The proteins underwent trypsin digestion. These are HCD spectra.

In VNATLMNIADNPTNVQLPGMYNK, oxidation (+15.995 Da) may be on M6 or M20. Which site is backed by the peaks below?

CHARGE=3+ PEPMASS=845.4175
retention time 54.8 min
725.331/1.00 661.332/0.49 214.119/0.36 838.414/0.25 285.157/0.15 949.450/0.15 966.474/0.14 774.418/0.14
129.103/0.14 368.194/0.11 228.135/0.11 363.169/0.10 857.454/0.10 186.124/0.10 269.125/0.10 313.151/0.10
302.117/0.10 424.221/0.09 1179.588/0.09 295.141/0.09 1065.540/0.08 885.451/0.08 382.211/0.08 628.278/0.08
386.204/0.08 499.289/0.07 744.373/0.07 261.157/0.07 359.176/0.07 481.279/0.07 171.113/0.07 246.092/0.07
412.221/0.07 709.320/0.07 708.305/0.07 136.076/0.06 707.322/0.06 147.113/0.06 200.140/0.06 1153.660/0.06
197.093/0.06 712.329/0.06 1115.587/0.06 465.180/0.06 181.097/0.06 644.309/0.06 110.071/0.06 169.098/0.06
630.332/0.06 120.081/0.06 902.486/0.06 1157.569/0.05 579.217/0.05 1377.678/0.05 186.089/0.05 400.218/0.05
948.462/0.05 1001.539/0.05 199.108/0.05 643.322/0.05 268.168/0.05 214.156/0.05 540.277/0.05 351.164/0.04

The evidence from y6 at 725.331, y7 at 838.414 and y8 at 966.474 fits M20 and not M6. M20 is the modified position, so the peptide reads VNATLMNIADNPTNVQLPGM[+15.9949]YNK.

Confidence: 0.95
Peak labels: 129.10 = y1-H2O; 136.08 = imm Y; 147.11 = y1; 171.11 = int(PT-CO); 181.10 = int(PT-H2O); 186.09 = int(NA); 186.12 = a2; 197.09 = b2-NH3; 199.11 = int(PT); 200.14 = int(NI-CO); 214.12 = b2; 228.14 = int(NI); 246.09 = int(MN); 261.16 = y2; 268.17 = int(LPG); 285.16 = b3; 295.14 = int(NPT-H2O); 302.12 = int(PGM[+15.9949]); 313.15 = int(NPT); 359.18 = int(LMN); 363.17 = y6(2+); 368.19 = b4-H2O; 386.20 = b4; 400.22 = int(NATL); 412.22 = int(PTNV); 424.22 = y3; 465.18 = int(PGM[+15.9949]Y); 481.28 = b5-H2O; 499.29 = b5; 540.28 = int(PTNVQ); 628.28 = y5; 630.33 = b6; 661.33 = y6-CH4SO; 708.31 = y6-NH3; 725.33 = y6; 744.37 = b7; 774.42 = y7-CH4SO; 838.41 = y7; 857.45 = b8; 949.45 = y8-NH3; 966.47 = y8; 1001.54 = y9-CH4SO; 1065.54 = y9; 1115.59 = y10-CH4SO; 1157.57 = b11; 1179.59 = y10; 1377.68 = y12